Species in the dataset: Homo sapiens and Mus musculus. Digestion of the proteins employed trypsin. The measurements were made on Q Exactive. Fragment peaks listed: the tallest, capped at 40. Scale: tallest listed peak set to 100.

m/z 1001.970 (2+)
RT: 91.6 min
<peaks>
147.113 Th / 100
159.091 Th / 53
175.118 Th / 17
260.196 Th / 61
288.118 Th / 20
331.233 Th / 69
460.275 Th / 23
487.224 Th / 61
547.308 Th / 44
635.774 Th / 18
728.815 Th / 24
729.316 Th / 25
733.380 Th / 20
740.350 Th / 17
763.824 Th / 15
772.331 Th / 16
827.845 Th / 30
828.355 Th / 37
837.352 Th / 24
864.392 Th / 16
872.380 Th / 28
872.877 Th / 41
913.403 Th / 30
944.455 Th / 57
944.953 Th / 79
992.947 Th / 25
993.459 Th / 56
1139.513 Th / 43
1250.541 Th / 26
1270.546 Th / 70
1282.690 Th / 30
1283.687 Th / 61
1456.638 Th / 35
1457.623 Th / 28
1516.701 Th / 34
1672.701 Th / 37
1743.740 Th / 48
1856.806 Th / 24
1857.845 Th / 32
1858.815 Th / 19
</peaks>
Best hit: DNTRPGANSPEMWSEAIK
Confidence in the match: 0.99
Modifications: none
Theoretical neutral mass: 2001.9214 Da
Intensity explained: 82%
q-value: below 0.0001
Peak assignments:
<peaks>
147.113 Th / 100 (y1)
159.091 Th / 53 (immonium W)
175.118 Th / 17 (none)
260.196 Th / 61 (y2)
288.118 Th / 20 (int. SEA)
331.233 Th / 69 (y3)
460.275 Th / 23 (y4)
487.224 Th / 61 (b4)
547.308 Th / 44 (y5)
635.774 Th / 18 (b12++)
728.815 Th / 24 (b13++)
729.316 Th / 25 (b13++ isotope)
733.380 Th / 20 (y6)
740.350 Th / 17 (none)
763.824 Th / 15 (b14-NH3++)
772.331 Th / 16 (b14++)
827.845 Th / 30 (b15-H2O++)
828.355 Th / 37 (b15-NH3++)
837.352 Th / 24 (none)
864.392 Th / 16 (none)
872.380 Th / 28 (b16++)
872.877 Th / 41 (b16++ isotope)
913.403 Th / 30 (b9)
944.455 Th / 57 (y17++)
944.953 Th / 79 (y17++ isotope)
992.947 Th / 25 (p-H2O++)
993.459 Th / 56 (y8)
1139.513 Th / 43 (b11)
1250.541 Th / 26 (none)
1270.546 Th / 70 (b12)
1282.690 Th / 30 (none)
1283.687 Th / 61 (none)
1456.638 Th / 35 (b13)
1457.623 Th / 28 (none)
1516.701 Th / 34 (y14)
1672.701 Th / 37 (b15)
1743.740 Th / 48 (b16)
1856.806 Th / 24 (b17)
1857.845 Th / 32 (none)
1858.815 Th / 19 (none)
</peaks>